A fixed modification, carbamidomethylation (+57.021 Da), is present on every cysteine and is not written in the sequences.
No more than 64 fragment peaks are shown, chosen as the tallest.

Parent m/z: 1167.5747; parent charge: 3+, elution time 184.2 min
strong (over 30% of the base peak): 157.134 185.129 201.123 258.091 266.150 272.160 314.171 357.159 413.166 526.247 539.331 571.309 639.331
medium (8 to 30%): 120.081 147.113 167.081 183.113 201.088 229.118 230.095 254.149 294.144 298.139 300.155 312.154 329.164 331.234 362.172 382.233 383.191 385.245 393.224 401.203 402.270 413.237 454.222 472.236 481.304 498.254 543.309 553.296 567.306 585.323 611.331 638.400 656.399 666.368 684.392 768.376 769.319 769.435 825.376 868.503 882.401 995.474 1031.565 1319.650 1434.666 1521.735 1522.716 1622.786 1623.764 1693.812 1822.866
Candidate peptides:
1. LAEVTGLPCVPAEDLIEATSDCGAYVMVHAALK (99%)
Elemental formula: C152H246N38O50S3
Calculated mass: 3499.7037 Da
Precursor error: -0.4 ppm
Bonds covered: 19 of 32
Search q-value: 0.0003
Species: Proteus mirabilis
Stretches of unproven order: L1-A2, T5-G6, P8-I16, C22-A24, A31-L32
Peak annotations: {"y1": 147.113, "a2": 157.134, "b2": 185.129, "int(TGL-H2O)": 254.149, "int(TGL)": 272.160, "int(PAE)": 298.139, "int(AEV)": 300.155, "b3": 314.171, "y3": 331.234, "int(PCV)": 357.159, "y4-NH3": 385.245, "int(HAAL)": 393.224, "int(AEVT)": 401.203, "y4": 402.270, "int(PAED)": 413.166, "b4": 413.237, "int(PAEDL)": 526.247, "y5": 539.331, "b6-H2O": 553.296, "b6": 571.309, "y6": 638.400, "int(PAEDLI)": 639.331, "a7": 656.399, "b7": 684.392, "y7": 769.435, "y8": 868.503, "y9": 1031.565, "y12": 1319.650, "y13": 1434.666, "y14": 1521.735, "y15": 1622.786, "y16": 1693.812, "y17": 1822.866}

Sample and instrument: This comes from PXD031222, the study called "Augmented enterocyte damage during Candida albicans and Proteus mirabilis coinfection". The study covers Candida albicans and Proteus mirabilis HI4320. Sample details: strain: HI4320; medium: KBM cell culture medium; treatment: none (unconditioned medium); time: 5 h. Enzymatic digestion was performed using trypsin. Analysis was carried out on Q Exactive HF.